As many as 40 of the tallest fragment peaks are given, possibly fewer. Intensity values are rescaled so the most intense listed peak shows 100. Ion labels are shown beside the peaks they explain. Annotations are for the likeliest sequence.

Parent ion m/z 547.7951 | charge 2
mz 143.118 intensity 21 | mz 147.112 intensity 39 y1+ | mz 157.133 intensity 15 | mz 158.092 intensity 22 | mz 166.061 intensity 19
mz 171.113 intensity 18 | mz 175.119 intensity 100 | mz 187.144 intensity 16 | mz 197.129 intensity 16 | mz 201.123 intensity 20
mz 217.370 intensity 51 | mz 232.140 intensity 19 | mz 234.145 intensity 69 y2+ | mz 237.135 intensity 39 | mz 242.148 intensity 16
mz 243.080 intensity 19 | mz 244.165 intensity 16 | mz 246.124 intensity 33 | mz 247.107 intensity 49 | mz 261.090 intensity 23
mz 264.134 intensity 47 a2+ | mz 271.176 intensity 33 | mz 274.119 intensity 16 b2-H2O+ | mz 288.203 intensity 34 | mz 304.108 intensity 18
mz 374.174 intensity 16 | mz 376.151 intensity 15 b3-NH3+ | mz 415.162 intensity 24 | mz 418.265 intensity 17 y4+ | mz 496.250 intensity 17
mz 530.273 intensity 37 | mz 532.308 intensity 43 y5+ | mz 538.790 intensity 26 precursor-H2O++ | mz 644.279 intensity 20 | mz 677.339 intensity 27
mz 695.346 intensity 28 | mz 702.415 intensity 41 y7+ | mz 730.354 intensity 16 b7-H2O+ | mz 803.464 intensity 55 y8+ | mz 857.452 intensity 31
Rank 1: QYTGINAISK, confident
PTMs: none; Intensity explained: 33%; Backbone bonds with an ion: 6 of 9; Protein match: Actin-related protein 3 (ACTR3, P61157); Residues: 255-264; Observed mass: 1093.576 Da; Order not fixed by the main ion series: Q1-Y2, G4-I5, A7-I8

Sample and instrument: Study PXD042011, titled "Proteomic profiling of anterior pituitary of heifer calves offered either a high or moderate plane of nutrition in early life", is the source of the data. The origin of the sample is Bos taurus. Cleaved with trypsin. Acquisition: HCD on Q Exactive HF.